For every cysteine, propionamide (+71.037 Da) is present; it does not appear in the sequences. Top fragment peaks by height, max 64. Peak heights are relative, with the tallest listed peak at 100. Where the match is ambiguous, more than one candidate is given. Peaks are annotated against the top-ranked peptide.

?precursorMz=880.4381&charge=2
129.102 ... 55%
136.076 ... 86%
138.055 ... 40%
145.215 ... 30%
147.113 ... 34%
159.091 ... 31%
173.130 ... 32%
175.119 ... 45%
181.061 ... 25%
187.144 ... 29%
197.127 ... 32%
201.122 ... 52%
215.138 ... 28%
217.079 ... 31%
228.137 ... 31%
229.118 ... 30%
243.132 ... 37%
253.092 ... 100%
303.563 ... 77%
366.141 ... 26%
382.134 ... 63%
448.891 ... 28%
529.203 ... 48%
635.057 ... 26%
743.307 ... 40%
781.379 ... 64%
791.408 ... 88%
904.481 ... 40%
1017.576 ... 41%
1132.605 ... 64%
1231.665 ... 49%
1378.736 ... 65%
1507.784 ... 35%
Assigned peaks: 175.119 y1 +R, 791.408 y7, 904.481 y8 +L, 1017.576 y9 +I, 1132.605 y10 +D, 1231.665 y11 +V, 1378.736 y12 +F, 1507.784 y13 +E, 253.092 b2 +DH, 382.134 b3 +E, 529.203 b4 +F, 743.307 b6 +VD, 201.122 DI-CO internal, 217.079 SE internal, 229.118 DI internal
Leading candidate: DHEFVDILGLVSEMR 99%
Mods: none | Calculated monoisotopic mass: 1758.8611 Da | Precursor mass error: +0.3 ppm | Matched intensity: 53% | Bond coverage: 8 of 14 | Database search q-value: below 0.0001

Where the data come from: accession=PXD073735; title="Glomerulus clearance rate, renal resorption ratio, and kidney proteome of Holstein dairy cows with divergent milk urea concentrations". Organism: Bos taurus. Sample conditions: strain: German Holstein; material: kidney cortex and medulla; medium: total mixed ration, 15% crude protein. Cleaved with trypsin. Note that the instrument was Q Exactive HF.